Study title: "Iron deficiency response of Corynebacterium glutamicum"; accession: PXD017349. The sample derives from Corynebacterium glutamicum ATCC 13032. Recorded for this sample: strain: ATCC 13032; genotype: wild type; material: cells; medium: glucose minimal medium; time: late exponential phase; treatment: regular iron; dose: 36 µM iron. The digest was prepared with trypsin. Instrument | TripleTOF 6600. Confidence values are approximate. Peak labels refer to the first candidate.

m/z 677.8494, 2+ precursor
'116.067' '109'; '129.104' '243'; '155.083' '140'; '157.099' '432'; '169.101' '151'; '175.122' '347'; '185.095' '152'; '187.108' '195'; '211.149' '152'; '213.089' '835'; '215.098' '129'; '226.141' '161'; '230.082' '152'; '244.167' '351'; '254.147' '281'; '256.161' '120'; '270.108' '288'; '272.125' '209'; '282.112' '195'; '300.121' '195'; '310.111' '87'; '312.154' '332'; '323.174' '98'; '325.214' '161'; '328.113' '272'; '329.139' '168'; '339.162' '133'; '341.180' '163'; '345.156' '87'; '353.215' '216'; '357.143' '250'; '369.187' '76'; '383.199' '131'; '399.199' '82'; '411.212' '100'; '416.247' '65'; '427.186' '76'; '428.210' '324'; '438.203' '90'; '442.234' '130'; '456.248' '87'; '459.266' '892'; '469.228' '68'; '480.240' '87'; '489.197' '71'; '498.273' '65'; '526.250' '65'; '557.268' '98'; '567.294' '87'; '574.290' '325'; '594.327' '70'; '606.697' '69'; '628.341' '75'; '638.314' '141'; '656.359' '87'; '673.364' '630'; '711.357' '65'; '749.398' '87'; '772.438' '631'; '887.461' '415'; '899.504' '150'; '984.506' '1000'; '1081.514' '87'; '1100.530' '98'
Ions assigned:
y1 175.122
y4 459.266
y5 574.290
y6 673.364
y7 772.438
y8 887.461
y9 984.506
b2 157.099
b3 256.161
y4-NH3 442.234
y5-NH3 557.268
y10-H2O 1081.514
a2 129.104
int DP 213.089
int GVD 272.125
int VDP 312.154
int DPD 328.113
int VDPD 427.186
int PDVVD 526.250
Peptide: VGVDPDVVDNVAR (secure, 99%)
Calculated monoisotopic mass: 1353.6888 Da
Mass error: -3.4 ppm
Share of listed intensity explained: 54%
Bond coverage: 9 of 12
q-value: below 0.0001
Species: Corynebacterium glutamicum
Order not shown by the fragments: V1-G2, N10-A12